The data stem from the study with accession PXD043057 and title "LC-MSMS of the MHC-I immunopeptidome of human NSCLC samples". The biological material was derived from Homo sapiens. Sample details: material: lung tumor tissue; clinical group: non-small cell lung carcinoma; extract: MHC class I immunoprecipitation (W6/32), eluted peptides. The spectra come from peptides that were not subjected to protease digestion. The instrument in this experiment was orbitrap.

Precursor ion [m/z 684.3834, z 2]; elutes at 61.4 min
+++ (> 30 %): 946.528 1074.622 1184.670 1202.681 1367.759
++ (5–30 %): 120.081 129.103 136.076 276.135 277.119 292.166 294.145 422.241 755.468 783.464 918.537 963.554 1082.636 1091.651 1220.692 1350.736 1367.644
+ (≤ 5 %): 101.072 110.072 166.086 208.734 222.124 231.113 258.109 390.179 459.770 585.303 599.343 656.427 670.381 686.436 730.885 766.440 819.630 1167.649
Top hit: KRWQAIYKQF (near certain)
Chemical formula: C66H98N18O14
Share of listed intensity explained: 81%
Bonds covered: 6 of 9
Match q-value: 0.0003
Species: Homo sapiens
Precursor neutral mass: 1366.752 Da
Peak labels: 101.072 (Q immonium); 120.081 (F immonium); 136.076 (Y immonium); 166.086 (y1+); 276.135 (y2-H2O+); 277.119 (y2-NH3+); 292.166 (internal-YK); 294.145 (y2+); 422.241 (y3+); 585.303 (y4+); 599.343 (b4+); 670.381 (b5+); 755.468 (a6+); 766.440 (b6-NH3+); 783.464 (b6+); 918.537 (a7+); 946.528 (b7+); 1074.622 (b8+); 1184.670 (b9-H2O+); 1202.681 (b9+); 1367.759 (p+)